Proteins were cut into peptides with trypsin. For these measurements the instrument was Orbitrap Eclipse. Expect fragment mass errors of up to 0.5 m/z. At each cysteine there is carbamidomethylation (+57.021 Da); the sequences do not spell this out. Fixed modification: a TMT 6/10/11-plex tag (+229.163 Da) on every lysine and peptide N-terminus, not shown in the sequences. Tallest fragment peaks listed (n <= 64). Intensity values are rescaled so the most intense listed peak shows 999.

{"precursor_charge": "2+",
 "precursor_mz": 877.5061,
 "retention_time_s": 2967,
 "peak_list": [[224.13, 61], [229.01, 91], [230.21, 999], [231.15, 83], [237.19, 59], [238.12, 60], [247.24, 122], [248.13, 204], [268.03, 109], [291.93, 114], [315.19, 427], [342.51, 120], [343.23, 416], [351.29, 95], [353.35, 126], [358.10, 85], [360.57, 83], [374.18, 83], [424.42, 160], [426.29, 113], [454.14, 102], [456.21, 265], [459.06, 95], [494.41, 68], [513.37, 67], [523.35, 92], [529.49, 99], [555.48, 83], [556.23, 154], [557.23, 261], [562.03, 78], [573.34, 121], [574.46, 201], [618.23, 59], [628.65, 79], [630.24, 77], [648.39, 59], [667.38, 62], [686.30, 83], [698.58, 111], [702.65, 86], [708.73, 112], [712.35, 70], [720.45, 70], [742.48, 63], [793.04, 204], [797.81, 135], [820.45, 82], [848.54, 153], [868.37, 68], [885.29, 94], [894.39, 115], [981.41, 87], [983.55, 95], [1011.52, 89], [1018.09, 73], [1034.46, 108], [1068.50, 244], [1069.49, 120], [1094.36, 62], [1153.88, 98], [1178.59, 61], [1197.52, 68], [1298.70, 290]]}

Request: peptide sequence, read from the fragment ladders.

Neutral precursor mass: 1752.998 Da, from m/z 877.5061 at charge 2+.

y ladder as read from the C-terminus, with water plus a proton (19.018) as the base:
y 573.34: +554.32 = a gap, not read here
y 686.30: +112.96 = L/I
y 1034.46: +348.16 = a gap, not read here
y 1197.52: +163.06 = Y
y 1298.70: +101.18 = T
End of the y ladder to MH+: 455.30 = a gap that fits E + P, or L/I + L/I, after taking off the terminal +229.16 (order open)

Starting from a proton (1.007), the b series reads from the N-terminus:
b1 343.23: +342.22 = L/I with the terminal +229.16
b2 456.21: +112.98 = L/I
b3 557.23: +101.02 = T
b4 720.45: +163.22 = Y
b5 848.54: +128.09 = Q
b6 1011.52: +162.98 = Y
b7 1068.50: +56.98 = G

Putting the steps together: LLTYQYGL[554.32 Da]. This is not a full sequence. L stands for leucine or isoleucine, which have the same mass.

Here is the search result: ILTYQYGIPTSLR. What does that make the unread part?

Gap 554.32 -> PTSLR (554.318)
Peptide mass: 1752.998 Da (calculated).

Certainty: firm
Peak identities: {"573.34": "y5", "686.30": "y6 +I", "1034.46": "y9 +QYG", "1197.52": "y10 +Y", "1298.70": "y11 +T", "343.23": "b1 +I", "456.21": "b2 +L", "557.23": "b3 +T", "720.45": "b4 +Y", "848.54": "b5 +Q", "1011.52": "b6 +Y", "1068.50": "b7 +G", "358.10": "y3-NH3", "556.23": "y5-NH3", "315.19": "a1", "529.49": "a3", "820.45": "a5", "868.37": "parent-H2O 2+", "1069.49": "b7 13C"}